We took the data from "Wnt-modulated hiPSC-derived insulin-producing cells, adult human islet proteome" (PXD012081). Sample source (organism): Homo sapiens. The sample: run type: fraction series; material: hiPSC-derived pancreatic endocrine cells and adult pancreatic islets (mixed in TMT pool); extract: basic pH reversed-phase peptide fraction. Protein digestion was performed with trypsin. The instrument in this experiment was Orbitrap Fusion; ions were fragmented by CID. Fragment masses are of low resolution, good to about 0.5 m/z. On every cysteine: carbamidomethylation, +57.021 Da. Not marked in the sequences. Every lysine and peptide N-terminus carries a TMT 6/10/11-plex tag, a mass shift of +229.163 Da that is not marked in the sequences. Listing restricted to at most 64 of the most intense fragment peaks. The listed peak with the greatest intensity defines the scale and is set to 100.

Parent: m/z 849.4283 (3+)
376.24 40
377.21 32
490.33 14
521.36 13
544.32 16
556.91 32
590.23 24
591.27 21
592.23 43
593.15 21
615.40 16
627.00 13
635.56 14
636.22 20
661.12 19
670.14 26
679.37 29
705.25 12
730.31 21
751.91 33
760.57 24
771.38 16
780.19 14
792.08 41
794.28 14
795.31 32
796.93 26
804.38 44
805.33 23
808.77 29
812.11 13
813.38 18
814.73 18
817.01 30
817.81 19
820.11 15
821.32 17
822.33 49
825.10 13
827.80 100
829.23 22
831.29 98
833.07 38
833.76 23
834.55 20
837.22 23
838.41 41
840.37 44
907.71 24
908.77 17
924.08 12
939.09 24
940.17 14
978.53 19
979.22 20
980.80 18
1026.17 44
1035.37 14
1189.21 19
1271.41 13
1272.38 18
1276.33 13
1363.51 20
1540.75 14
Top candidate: RLSPPSSSAASSYSFSDLNSTR, 99%
PTMs: only the fixed ones | Elemental formula: C105[13C]4H173N30[15N]O39 | Theoretical neutral mass: 2545.2611 Da | Error: +0.8 ppm | Share of listed intensity explained: 45% | Cleavages seen: 15 of 21 | From protein: Emerin (EMD, P50402) | Measured neutral mass: 2545.263 Da | Order not shown by the fragments: R1-S3, N19-R22
Ions assigned: 590.23 = y5 | 705.25 = y6 | 792.08 = y7 | 939.09 = y8 | 1026.17 = y9 | 1189.21 = y10 | 1276.33 = y11 | 1363.51 = y12 | 796.93 = y15²⁺ | 840.37 = y16²⁺ | 980.80 = y19²⁺ | 780.19 = b5 | 521.36 = b8²⁺ | 556.91 = b9²⁺ | 592.23 = b10²⁺ | 635.56 = b11²⁺ | 679.37 = b12²⁺ | 760.57 = b13²⁺ | 804.38 = b14²⁺ | 979.22 = b17²⁺ | 1035.37 = b18²⁺ | 831.29 = y16-H2O²⁺ | 670.14 = b12-H2O²⁺ | 751.91 = b13-H2O²⁺ | 795.31 = b14-H2O²⁺ | 940.17 = y8 M+1